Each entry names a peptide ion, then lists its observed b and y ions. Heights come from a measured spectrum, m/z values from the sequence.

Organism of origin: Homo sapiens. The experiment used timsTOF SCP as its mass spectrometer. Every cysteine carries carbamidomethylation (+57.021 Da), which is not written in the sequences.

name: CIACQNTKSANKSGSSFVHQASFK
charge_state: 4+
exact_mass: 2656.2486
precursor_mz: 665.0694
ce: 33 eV
m/e|Relative intensity|Ion
274.122|1000|b2
294.181|562|y2
345.159|792|b3
359.188|698|y6++
452.250|406|y4
532.237|521|b9++
580.309|573|y5
597.799|583|y11++
633.248|552|b5
717.368|104|y6
762.384|667|y14++
797.902|500|y15++
816.436|438|y7
841.418|823|y16++
955.990|229|y18++
963.505|823|y8
1050.537|229|y9
1063.466|219|b9
1194.590|365|y11
1281.622|240|y12
END

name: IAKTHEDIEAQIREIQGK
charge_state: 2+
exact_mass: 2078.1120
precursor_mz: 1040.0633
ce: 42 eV
m/e|Relative intensity|Ion
551.330|830|b5
680.373|1000|b6
730.421|170|y6
795.400|830|b7
843.505|434|y7
908.484|604|b8
1042.600|698|y9
END

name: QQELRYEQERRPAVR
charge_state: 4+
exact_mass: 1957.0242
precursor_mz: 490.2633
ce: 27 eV
m/e|Relative intensity|Ion
221.642|593|y4++
274.187|310|y2
299.693|752|y5++
328.180|297|b5++
345.224|324|y3
377.743|565|y6++
442.265|614|y7++
442.277|1000|y4
506.294|531|y8++
570.815|469|y9++
598.378|400|y5
END

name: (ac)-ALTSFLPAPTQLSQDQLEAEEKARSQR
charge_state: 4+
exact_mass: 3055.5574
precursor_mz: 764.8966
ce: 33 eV
m/e|Relative intensity|Ion
227.139|583|b2
328.187|573|b3
390.210|437|y3
415.219|670|b4
437.746|602|y7++
502.268|243|y8++
562.287|330|b5
617.348|340|y5
658.849|777|y11++
675.371|456|b6
722.879|252|y12++
745.443|330|y6
780.392|485|y13++
844.422|689|y14++
887.938|456|y15++
944.480|1000|y16++
1003.528|87|y8
END

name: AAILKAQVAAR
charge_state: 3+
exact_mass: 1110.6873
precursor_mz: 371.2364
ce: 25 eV
m/e|Relative intensity|Ion
246.156|365|y2
308.182|317|y6++
317.193|391|y3
372.230|109|y7++
416.262|583|y4
428.772|378|y8++
485.314|404|y9++
497.345|39|b5
520.832|530|y10++
544.320|443|y5
568.382|52|b6
615.357|1000|y6
696.440|152|b7
743.452|230|y7
856.536|209|y8
END

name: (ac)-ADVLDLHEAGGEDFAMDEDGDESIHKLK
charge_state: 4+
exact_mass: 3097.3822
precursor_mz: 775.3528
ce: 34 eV
m/e|Relative intensity|Ion
229.082|638|b2
260.197|414|y2
328.150|689|b3
388.292|483|y3
427.758|440|y7++
441.234|354|b4
468.227|586|b8++
503.746|888|b9++
513.783|707|y9++
525.351|284|y4
556.261|233|b5
635.817|612|y11++
638.435|422|y5
693.331|776|y12++
725.467|457|y6
758.851|1000|y13++
794.370|457|y14++
806.404|431|b7
854.509|509|y7
867.904|354|y15++
925.417|707|y16++
935.447|78|b8
969.536|112|y8
989.939|354|y17++
1006.484|302|b9
1046.960|578|y19++
1063.505|78|b10
1082.479|500|y20++
1364.596|414|b13
END

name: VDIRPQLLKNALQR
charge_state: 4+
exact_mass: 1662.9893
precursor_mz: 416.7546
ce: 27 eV
m/e|Relative intensity|Ion
303.178|531|y2
416.262|418|y3
487.299|326|y4
601.342|796|y5
729.437|1000|y6
1489.885|92|b13
END

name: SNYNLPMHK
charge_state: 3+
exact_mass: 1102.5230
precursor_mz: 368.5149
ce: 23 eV
m/e|Relative intensity|Ion
256.636|609|y4++
284.172|652|y2
313.178|957|y5++
365.146|652|b3
415.212|1000|y3
512.265|815|y4
592.273|793|b5
625.349|533|y5
END